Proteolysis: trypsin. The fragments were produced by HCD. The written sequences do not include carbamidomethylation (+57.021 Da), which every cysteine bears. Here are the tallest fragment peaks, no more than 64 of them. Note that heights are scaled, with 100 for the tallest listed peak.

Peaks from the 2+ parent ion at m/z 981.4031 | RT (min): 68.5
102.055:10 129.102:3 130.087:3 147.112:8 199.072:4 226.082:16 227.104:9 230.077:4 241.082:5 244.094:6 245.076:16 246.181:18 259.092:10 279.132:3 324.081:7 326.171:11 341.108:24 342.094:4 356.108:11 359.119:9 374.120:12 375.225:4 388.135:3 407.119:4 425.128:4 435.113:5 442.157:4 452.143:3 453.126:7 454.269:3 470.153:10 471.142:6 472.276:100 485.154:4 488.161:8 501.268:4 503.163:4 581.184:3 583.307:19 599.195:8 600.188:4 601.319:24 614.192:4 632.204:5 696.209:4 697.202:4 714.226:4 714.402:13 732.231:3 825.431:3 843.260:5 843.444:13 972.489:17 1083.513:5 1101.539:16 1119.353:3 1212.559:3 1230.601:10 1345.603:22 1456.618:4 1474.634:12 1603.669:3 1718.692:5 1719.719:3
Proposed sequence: ENDEEDEEEEIEPEVK
Confidence: 99%
Modified residues: none | Chemical formula: C79H120N18O40 | Error: +0.4 ppm | Matched intensity: 85% | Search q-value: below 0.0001 | Order not fixed by the main ion series: E1-N2
Fragment annotation:
mz,ion
102.055,a1
129.102,y1-H2O
130.087,y1-NH3
147.112,y1
226.082,b2-H2O
227.104,EP internal
230.077,ND internal
241.082,EE-H2O internal
244.094,b2
245.076,DE internal
246.181,y2
259.092,EE internal
326.171,PEV internal
341.108,b3-H2O
342.094,b3-NH3
356.108,DEE-H2O internal
359.119,b3
374.120,DEE internal
375.225,y3
388.135,EEE internal
454.269,y4-H2O
470.153,b4-H2O
471.142,b4-NH3
472.276,y4
488.161,b4
503.163,EEDE internal
583.307,y5-H2O
599.195,b5-H2O
601.319,y5
714.226,b6-H2O
714.402,y6
732.231,b6
825.431,y7-H2O
843.260,b7-H2O
843.444,y7
972.489,y8
1083.513,y9-H2O
1101.539,y9
1119.353,b9
1212.559,y10-H2O
1345.603,y11
1456.618,y12-H2O
1474.634,y12
1603.669,y13
1718.692,y14